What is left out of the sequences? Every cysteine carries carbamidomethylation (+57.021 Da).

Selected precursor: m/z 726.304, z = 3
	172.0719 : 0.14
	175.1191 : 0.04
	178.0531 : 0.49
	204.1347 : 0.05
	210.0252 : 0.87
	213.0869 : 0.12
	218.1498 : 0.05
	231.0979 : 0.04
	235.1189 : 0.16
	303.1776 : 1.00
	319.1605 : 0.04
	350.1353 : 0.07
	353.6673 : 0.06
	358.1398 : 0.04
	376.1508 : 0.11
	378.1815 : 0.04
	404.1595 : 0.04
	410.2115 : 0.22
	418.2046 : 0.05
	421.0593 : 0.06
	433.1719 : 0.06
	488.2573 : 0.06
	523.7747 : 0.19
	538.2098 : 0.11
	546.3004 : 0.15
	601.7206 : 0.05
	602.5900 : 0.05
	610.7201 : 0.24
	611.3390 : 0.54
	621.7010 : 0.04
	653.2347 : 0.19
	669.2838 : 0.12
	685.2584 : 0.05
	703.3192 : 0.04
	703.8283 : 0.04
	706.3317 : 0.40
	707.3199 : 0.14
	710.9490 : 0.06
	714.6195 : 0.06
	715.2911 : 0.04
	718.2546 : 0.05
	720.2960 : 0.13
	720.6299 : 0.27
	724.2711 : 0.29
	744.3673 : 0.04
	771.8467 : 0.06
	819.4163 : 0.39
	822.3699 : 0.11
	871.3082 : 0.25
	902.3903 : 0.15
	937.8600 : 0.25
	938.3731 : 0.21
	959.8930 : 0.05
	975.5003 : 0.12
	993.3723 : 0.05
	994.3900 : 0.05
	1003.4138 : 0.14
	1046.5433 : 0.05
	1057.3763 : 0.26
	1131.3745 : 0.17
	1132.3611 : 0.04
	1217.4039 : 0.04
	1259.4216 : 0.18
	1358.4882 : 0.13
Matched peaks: 175.12 y_1 +R | 303.18 y_2 +Q | 418.20 y_3 +D | 546.30 y_4 +K | 706.33 y_5 +C | 353.67 y_5(2+) | 819.42 y_6 +I | 410.21 y_6(2+) | 975.50 y_8 +GV | 488.26 y_8(2+) | 1046.54 y_9 +A | 523.77 y_9(2+) | 703.32 y_12(2+) +DED | 771.85 y_13(2+) +H | 822.37 y_14(2+) +T | 902.39 y_15(2+) +C | 959.89 y_16(2+) +D | 1003.41 y_17(2+) +S | 669.28 y_17(3+) | 172.07 b_2 +GN | 1131.37 b_10 | 1259.42 b_12 +AG | 1358.49 b_13 +V | 937.86 b_17(2+) | 621.70 b_12-NH3(2+) | 993.37 b_18-NH3(2+) | 720.30 precursor-H2O(3+) | 720.63 precursor-NH3(3+) | 404.16 int(CKD)
Putative peptide: GNSDCTHDEDAGVICKDQR
Estimated probability: 99%
Calculated mass: 2175.8909 Da; Explained intensity: 49%; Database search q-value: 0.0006; Precursor neutral mass: 2175.890 Da; Order not shown by the fragments: G1-N2, D8-D10

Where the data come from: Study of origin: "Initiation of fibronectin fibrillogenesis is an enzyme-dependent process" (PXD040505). The sample was obtained from Homo sapiens. Peptides were produced with trypsin as the protease. Fragmentation | HCD.